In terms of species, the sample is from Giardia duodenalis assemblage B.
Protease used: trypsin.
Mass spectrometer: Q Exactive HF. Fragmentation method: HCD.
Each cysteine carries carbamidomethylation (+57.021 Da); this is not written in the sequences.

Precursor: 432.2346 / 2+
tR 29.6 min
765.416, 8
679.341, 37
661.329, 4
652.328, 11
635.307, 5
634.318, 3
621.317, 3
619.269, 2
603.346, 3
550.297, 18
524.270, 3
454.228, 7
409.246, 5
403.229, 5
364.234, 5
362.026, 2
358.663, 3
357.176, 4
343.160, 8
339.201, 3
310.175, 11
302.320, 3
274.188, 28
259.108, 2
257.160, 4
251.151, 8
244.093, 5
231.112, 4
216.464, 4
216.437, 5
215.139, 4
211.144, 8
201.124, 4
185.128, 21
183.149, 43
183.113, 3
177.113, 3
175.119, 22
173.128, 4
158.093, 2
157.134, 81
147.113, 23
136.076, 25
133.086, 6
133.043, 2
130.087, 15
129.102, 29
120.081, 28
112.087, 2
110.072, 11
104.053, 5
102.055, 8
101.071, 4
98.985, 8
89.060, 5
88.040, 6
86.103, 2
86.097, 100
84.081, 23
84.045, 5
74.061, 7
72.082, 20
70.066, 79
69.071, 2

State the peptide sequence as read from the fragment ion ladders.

With m/z 432.2346 and charge 2+, the precursor has a neutral mass of 862.455 Da.

y series, read from the C-terminus, starting from water plus a proton (19.018):
y1 175.119: +156.101 = R
y2 274.188: +99.069 = V
y3 403.229: +129.041 = E
y4 550.297: +147.068 = F
y5 679.341: +129.044 = E
From: last y ion; to: whole peptide (MH+); difference: 184.12 = possibly A + L/I

Sequence with mass gaps: <184.12>EFEVR.

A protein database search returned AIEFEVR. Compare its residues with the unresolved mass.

184.12: AI, 184.121 by calculation
Total: 862.455 Da calculated, 862.455 Da from the precursor.

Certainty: 99%
Peaks accounted for: 72.08 Imm-V | 84.05 Imm-E-18 | 86.10 Imm-L/I | 102.06 Imm-E | 112.09 Imm-R-17 | 120.08 Imm-F | 157.13 a2 | 158.09 y1-17 | 175.12 y1 | 185.13 b2 | 257.16 y2-17 | 274.19 y2 | 403.23 y3 | 550.30 y4 | 661.33 y5-18 | 679.34 y5